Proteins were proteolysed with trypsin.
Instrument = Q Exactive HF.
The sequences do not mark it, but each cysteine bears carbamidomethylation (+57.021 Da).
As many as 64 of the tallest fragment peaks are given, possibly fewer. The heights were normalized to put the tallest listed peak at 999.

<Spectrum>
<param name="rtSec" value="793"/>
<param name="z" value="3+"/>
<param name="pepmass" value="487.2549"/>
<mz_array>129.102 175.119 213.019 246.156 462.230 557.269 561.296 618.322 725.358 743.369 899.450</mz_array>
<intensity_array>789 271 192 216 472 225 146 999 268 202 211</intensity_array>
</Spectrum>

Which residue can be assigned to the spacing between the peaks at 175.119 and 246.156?
Gap 71.037: alanine (A), residue mass 71.037.

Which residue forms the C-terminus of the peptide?
Residue: arginine (R).

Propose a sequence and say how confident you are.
{"VERGDVSVGVSEAR": "near certain"}

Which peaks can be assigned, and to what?
y1 175.12 | y2 246.16 | y4 462.23 | y5 561.30 | y6 618.32 | b5 557.27 | b7 743.37 | b9 899.45 | b7-H2O 725.36